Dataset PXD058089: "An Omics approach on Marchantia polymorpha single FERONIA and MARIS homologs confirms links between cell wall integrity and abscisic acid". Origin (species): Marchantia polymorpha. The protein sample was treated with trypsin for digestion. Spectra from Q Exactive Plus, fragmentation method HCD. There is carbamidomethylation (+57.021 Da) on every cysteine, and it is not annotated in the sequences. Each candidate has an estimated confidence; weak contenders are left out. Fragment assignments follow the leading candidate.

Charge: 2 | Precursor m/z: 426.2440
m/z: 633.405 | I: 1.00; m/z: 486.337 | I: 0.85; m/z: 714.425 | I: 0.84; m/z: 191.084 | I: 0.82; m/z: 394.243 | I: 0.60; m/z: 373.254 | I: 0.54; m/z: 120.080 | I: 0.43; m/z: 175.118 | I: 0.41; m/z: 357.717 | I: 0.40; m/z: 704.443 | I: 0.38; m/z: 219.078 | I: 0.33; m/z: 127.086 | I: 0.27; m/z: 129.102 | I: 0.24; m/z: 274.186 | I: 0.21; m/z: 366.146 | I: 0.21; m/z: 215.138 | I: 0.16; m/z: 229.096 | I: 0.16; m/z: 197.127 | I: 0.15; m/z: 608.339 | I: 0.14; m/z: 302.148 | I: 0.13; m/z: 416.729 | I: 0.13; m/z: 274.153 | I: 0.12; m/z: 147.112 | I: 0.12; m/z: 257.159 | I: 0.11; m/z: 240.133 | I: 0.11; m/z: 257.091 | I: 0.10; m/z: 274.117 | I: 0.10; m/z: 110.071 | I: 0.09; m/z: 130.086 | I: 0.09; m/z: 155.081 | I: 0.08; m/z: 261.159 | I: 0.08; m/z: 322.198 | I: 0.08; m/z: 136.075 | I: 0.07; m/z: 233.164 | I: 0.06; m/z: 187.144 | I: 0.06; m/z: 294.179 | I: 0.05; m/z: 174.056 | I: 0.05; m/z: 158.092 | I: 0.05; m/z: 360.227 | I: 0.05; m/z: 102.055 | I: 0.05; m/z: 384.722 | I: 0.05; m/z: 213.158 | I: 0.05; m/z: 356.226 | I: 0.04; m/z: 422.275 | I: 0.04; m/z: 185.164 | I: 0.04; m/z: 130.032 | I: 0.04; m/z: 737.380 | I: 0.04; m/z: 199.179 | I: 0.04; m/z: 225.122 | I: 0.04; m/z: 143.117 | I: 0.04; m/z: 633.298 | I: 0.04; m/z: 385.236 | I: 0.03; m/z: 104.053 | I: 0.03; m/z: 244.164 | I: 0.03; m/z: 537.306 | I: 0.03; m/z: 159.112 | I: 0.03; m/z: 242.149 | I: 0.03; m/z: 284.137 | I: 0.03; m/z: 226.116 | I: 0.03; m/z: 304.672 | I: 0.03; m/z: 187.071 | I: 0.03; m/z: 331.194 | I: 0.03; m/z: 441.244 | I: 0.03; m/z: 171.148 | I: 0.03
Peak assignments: {"y1+ +R": 175.118, "y2+ +V": 274.186, "y3+ +V": 373.254, "y4+ +L": 486.337, "y5+ +F": 633.405, "y6+ +A": 704.443, "b2+ +M(+15.99)A": 219.078, "b3+ +F": 366.146, "y1-NH3+": 158.092, "y2-NH3+": 257.159, "y3-NH3+": 356.226, "b2-CH4SO+": 155.081, "b3-CH4SO+": 302.148, "a2+": 191.084, "precursor-CH4SO++": 394.243, "int LV-CO": 185.164, "int LV": 213.158, "int FL-CO": 233.164, "int FL": 261.159, "int FLV": 360.227, "imm(M)": 104.053, "imm(F)": 120.080}
Peptide call: M(+15.99)AFLVVR, high, 99%
PTMs: oxidation on M1; Elemental formula: C39H66N10O9S; Calculated mass: 850.4735 Da; Matched intensity: 60%; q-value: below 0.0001; Neutral mass: 850.473 Da; Residues whose order the peaks leave open: none